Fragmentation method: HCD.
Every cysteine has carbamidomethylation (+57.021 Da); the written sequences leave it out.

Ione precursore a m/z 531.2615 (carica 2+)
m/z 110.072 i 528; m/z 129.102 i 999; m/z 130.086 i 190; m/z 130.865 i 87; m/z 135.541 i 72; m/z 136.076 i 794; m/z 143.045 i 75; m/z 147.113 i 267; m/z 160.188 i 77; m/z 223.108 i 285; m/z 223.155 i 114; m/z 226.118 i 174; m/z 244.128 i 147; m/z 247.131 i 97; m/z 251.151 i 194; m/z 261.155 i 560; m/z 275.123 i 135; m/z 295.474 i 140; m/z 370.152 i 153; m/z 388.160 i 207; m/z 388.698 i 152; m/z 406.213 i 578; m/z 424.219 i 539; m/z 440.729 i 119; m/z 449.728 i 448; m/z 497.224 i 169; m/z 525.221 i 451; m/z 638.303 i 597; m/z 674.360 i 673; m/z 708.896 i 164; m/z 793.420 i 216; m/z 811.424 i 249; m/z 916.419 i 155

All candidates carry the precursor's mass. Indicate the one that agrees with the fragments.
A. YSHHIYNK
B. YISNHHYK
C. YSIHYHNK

Which one? A, YSHHIYNK.

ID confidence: 99%
Peak identities:
147.113 y1
261.155 y2
424.219 y3
674.360 y5
811.424 y6
406.213 y6 2+
449.728 y7 2+
388.160 b3
525.221 b4
638.303 b5
129.102 y1-H2O
130.086 y1-NH3
244.128 y2-NH3
440.729 y7-H2O 2+
370.152 b3-H2O
223.108 a2
497.224 a4
223.155 internal HI-CO
247.131 internal HH-CO
251.151 internal HI
275.123 internal HH
110.072 immonium H
136.076 immonium Y